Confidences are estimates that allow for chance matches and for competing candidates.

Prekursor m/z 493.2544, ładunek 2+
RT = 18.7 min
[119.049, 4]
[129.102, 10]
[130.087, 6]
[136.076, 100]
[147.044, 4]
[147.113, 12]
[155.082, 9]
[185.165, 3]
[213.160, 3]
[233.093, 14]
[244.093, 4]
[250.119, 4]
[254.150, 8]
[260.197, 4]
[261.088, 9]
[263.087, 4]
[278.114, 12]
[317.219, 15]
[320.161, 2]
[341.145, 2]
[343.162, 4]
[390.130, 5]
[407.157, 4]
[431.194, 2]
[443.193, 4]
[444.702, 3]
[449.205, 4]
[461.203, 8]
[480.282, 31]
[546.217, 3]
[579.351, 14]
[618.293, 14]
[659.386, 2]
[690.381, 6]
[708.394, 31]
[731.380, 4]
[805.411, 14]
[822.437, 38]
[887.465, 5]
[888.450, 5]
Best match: YNEVYGIK (near certain, 99%)
PTMs: none
Formula: C46H68N10O14
Theoretical neutral mass: 984.4916 Da
Backbone bonds with an ion: 7 of 7
Species: Methanococcus maripaludis
Observed mass: 984.494 Da
Assigned peaks:
- 136.076: immonium Y
- 822.437: y7+
- 708.394: y6+
- 480.282: y4+
- 317.219: y3+
- 805.411: y7-NH3+
- 579.351: y5+
- 147.113: y1+
- 278.114: b2+
- 129.102: y1-H2O+
- 261.088: b2-NH3+
- 130.087: y1-NH3+
- 690.381: y6-H2O+
- 390.130: b3-NH3+
- 407.157: b3+
- 449.205: internal EVYG
- 250.119: a2+
- 244.093: internal NE
- 343.162: internal NEV
- 260.197: y2+
- 320.161: internal VYG

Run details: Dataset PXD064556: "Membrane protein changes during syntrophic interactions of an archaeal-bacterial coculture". The study's record names Nitratidesulfovibrio vulgaris str. Hildenborough and Methanococcus maripaludis S2. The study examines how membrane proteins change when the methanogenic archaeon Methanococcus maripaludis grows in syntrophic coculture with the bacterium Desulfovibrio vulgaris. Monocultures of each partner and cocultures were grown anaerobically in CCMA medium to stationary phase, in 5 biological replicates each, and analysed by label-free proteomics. Sample conditions: treatment: monoculture; material: whole cells; medium: CCMA medium, anaerobic, 37 °C; time: stationary phase. Proteolysis: trypsin. Instrument: Orbitrap Exploris 480; fragmentation: HCD.